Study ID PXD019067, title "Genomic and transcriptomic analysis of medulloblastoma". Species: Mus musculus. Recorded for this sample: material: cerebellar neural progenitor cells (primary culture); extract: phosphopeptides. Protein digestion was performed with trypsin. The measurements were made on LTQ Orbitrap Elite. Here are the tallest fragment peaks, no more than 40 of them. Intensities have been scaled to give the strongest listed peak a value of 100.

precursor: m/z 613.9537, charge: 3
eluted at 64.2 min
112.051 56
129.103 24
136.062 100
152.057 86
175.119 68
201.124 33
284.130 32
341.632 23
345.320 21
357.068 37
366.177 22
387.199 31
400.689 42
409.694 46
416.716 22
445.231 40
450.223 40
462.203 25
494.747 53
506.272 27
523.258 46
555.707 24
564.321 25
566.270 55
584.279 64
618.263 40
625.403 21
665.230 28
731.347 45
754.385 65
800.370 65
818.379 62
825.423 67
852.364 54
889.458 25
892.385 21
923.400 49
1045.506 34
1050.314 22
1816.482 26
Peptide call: VEHHDLSVAGLQS[+79.9663]PDR (99%)
Calculated monoisotopic mass: 1838.8312 Da | Precursor mass error: +4.4 ppm | Explained intensity: 60% | Bonds covered: 10 of 15 | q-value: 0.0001 | Protein's organism: Mus musculus | Observed mass: 1838.839 Da | Order not shown by the fragments: V1-H3, H4-D5, Q12-S13, P14-D15
Fragment assignments: y1 (175.119) | y8-H3PO4 (825.423) | y7-H3PO4 (754.385) | b7-H2O (800.370) | y5-H3PO4 (584.279) | b7 (818.379) | y7 (852.364) | b9 2+ (494.747) | y8 (923.400) | b10 2+ (523.258) | b7 2+ (409.694) | b6 (731.347) | b7-H2O 2+ (400.689) | b8-H2O 2+ (450.223) | b5 (618.263) | b10 (1045.506) | a2 (201.124) | y3 (387.199) | y5-NH3 (665.230) | y8 2+ (462.203) | y5 2+ (341.632) | b3 (366.177)